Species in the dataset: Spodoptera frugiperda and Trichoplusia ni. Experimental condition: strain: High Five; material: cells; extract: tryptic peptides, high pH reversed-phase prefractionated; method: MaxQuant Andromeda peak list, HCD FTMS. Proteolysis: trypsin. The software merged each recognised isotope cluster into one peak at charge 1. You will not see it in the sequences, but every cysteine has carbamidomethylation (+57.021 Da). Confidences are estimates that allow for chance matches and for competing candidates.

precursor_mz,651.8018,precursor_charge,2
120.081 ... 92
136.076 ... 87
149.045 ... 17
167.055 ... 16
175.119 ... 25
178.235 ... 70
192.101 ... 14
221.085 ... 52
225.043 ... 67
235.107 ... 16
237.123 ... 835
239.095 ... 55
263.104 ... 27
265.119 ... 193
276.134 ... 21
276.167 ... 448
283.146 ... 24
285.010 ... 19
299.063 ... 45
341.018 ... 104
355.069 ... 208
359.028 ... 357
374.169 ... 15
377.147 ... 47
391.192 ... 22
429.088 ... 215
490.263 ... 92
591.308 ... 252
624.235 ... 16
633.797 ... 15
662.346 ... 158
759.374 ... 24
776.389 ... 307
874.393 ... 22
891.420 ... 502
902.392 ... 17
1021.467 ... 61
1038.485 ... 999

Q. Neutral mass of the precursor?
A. 1301.589 Da. Working: subtract the proton mass 1.00728 from the m/z, then multiply by 2.

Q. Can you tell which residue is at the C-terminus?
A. The residue is arginine (R).

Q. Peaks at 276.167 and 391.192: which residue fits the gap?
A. Difference 115.025, in line with aspartate (D) (residue mass 115.027).

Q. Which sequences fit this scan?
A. TYFDNATVDTR
Confidence: 99%

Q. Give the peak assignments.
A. 120.081 is imm(F); 136.076 is imm(Y); 175.119 is y1; 235.107 is int. FD-CO; 237.123 is a2; 263.104 is int. FD; 265.119 is b2; 276.167 is y2; 374.169 is y3-NH3; 377.147 is int. FDN; 391.192 is y3; 490.263 is y4; 591.308 is y5; 624.235 is b5-NH3; 662.346 is y6; 776.389 is y7; 874.393 is y8-NH3; 891.420 is y8; 1021.467 is y9-NH3; 1038.485 is y9

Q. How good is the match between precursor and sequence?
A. That is an error of +0.2 ppm, since the calculated m/z is 651.8017.